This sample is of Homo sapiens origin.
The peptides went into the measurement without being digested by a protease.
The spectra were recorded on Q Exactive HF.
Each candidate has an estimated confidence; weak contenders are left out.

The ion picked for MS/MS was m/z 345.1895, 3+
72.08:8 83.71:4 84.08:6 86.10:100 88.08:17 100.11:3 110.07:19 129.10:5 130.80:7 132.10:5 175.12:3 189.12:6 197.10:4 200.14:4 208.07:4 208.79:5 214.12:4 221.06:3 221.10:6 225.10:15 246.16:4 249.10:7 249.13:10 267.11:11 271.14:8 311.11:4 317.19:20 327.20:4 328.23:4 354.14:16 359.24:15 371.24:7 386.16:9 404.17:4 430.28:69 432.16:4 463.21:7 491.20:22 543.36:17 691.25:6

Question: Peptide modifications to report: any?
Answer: Modifications to report: none.

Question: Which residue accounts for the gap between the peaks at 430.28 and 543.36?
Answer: Difference 113.08, in line with leucine or isoleucine (L/I) (residue mass 113.08).

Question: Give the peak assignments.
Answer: 132.10 (y1 +L), 359.24 (y3 +AR), 430.28 (y4 +A), 543.36 (y5 +I), 225.10 (b2 +SH), 354.14 (b3 +E), 491.20 (b4 +H), 197.10 (a2), 463.21 (a4), 249.10 (int. HE-H2O), 267.11 (int. HE), 386.16 (int. HEH-H2O), 404.17 (int. HEH), 86.10 (L/I immonium), 110.07 (H immonium)

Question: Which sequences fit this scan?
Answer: SHEHIAARL
Probability: 99%
Competing matches: none found

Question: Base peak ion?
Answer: At m/z 86.10 the ion is L/I immonium, which denotes the immonium ion of leucine or isoleucine.

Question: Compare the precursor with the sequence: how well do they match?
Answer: Error in ppm: +0.2 (calculated m/z 345.1894).

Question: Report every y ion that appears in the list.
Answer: y1, y3, y4 and y5.

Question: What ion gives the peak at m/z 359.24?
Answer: The ion observed at m/z 359.24 is y3. It represents the last 3 residues (ARL), charge 1+.